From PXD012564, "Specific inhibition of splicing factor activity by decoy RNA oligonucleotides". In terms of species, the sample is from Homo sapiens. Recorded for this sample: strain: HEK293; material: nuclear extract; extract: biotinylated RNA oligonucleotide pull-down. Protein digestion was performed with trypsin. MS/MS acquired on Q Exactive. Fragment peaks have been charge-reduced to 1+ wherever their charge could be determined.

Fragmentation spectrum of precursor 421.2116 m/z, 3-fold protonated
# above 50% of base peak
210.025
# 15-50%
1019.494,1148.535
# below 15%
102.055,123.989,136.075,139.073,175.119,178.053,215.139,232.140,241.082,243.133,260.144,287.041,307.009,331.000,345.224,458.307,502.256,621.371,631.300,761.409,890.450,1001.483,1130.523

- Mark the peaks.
  m/z 1019.494: y8
m/z 1148.535: y9
m/z 1130.523: y9-H2O
m/z 215.139: a2
m/z 890.450: y7
m/z 1001.483: y8-H2O
m/z 175.119: y1
m/z 761.409: y6
m/z 243.133: b2
m/z 260.144: y4 2+
m/z 502.256: y4-NH3
m/z 102.055: imm. E
m/z 631.300: y5-NH3

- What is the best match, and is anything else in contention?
  LEEELEGMRR
Probability correct: 99%

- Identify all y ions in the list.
  y1, y4, y6, y7, y8 and y9.

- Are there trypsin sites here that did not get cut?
  The enzyme failed to cut after R9, giving a count of 1.